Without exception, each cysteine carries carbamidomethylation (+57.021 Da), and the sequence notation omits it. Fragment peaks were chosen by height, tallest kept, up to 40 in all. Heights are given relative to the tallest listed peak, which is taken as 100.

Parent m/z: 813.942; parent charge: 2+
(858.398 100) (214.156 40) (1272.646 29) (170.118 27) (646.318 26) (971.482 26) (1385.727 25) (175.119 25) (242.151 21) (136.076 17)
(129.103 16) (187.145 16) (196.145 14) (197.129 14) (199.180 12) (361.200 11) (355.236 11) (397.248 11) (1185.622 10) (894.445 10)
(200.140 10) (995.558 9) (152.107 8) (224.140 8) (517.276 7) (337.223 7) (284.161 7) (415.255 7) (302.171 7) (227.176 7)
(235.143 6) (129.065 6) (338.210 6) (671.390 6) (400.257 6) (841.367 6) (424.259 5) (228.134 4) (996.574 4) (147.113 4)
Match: QILSK[hydroxyisobutyryl]IPDEINDR (0.90)
Modified residues: hydroxyisobutyrylation on K5 | Monoisotopic mass: 1625.8624 Da | Bond coverage: 8 of 12 | Protein: Programmed cell death protein 10 (Pdcd10, Q8VE70) | Protein positions: 112-124 | Precursor neutral mass: 1625.869 Da
Matched peaks: 175.12 [y1]; 517.28 [y4]; 646.32 [y5]; 858.40 [y7]; 971.48 [y8]; 1185.62 [y9]; 1272.65 [y10]; 1385.73 [y11]; 242.15 [b2]; 355.24 [b3]; 841.37 [y7-NH3]; 224.14 [b2-H2O]; 337.22 [b3-H2O]; 338.21 [b3-NH3]; 424.26 [b4-H2O]; 214.16 [a2]; 199.18 [internal IL-CO]; 200.14 [internal IN-CO]; 227.18 [internal IL]; 228.13 [internal IN]; 284.16 [internal SK[hydroxyisobutyryl]-H2O]; 302.17 [internal SK[hydroxyisobutyryl]]; 397.25 [internal LSK[hydroxyisobutyryl]-H2O]; 415.26 [internal LSK[hydroxyisobutyryl]]

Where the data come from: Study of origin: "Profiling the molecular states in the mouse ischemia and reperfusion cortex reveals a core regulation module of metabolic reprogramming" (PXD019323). Taxon: Mus musculus. The peptides result from digestion with trypsin. Tandem mass spectra were obtained on Q Exactive Plus by means of HCD fragmentation.